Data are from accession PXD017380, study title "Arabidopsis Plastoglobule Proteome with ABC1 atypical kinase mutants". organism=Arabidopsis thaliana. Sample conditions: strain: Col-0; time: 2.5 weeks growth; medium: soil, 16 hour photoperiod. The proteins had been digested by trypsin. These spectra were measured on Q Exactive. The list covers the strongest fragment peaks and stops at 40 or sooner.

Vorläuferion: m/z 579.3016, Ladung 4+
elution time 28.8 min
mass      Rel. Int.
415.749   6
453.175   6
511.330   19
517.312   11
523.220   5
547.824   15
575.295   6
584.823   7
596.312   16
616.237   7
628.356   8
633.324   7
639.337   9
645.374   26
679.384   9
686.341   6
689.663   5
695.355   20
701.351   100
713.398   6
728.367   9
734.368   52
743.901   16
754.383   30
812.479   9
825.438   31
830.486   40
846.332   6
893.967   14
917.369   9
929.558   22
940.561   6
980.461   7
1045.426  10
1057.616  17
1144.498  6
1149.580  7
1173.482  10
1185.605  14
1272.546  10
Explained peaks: y4 517.312, y5 645.374, y6 830.486, y6++ 415.749, y7 929.558, y8 1057.616, y11++ 679.384, y12++ 743.901, y13++ 825.438, y14++ 893.967, y14+++ 596.312, y15+++ 639.337, y17+++ 701.351, y18+++ 734.368, y6-H2O 812.479, y9-NH3++ 584.823, int GEEH 453.175
Matches:
1. IVGEEHYETAQQVK[Carbamidomethyl]QTLQR (prob. 90%)
Molecular formula: C99H160N30O34
Share of listed intensity explained: 63%
Bonds covered: 12 of 18
Protein match: ATP synthase subunit beta, chloroplastic (atpB, P19366)
Residues: 379-397
Taxon: Arabidopsis thaliana
Residues whose order the peaks leave open: G3-E4, T9-Q11, T16-R19